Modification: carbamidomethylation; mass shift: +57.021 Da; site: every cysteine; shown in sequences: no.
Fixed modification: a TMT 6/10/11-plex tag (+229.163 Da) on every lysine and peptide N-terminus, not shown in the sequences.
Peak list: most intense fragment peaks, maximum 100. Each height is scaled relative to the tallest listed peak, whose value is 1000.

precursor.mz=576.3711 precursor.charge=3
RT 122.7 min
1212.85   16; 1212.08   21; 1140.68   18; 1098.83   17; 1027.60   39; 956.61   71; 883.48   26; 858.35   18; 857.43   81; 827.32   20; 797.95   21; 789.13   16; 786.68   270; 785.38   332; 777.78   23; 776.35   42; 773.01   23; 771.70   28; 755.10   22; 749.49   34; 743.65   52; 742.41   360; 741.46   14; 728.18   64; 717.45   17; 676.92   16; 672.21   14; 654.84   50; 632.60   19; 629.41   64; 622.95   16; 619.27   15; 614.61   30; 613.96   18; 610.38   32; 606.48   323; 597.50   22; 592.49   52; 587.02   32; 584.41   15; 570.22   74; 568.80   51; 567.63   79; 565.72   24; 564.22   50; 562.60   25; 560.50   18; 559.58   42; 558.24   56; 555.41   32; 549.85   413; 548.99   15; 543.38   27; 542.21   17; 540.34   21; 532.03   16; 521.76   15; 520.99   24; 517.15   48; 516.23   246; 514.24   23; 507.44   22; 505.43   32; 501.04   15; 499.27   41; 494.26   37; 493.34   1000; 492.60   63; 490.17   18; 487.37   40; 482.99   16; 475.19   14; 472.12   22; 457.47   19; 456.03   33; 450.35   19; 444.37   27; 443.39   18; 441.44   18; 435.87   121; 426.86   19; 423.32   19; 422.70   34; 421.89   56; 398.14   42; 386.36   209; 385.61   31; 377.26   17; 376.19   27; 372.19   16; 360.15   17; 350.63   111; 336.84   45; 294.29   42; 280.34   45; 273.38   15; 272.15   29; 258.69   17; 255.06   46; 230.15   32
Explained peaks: 255.06 y2-NH3, 272.15 y2, 350.63 b2(2+), 386.36 b3(2+), 435.87 b4(2+), 493.34 b5(2+), 499.27 y4-NH3, 514.24 y9(2+), 516.23 y4, 517.15 y4 13C, 549.85 b6(2+), 606.48 b7(2+), 629.41 y5, 742.41 y6, 857.43 y7, 858.35 y7 13C, 956.61 y8, 1027.60 y9
Top candidate: KLAVN[Deamidated]LIPFPR (0.99)
Modified residues: deamidation on N5
Error: +0.2 ppm
Backbone bonds with an ion: 7 of 10
Stretches of unproven order: K1-L2, P8-F9, P10-R11

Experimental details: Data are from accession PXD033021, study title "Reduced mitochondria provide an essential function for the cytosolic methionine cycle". The sample under study is from Paratrimastix pyriformis. Conditions of this sample: material: cells; tmt channels: differential centrifugation subcellular fractions (LOPIT). Proteins were subjected to digestion with trypsin. Which instrument and fragmentation? Orbitrap Fusion and CID. MS2 resolution: low (0.5 m/z tolerance).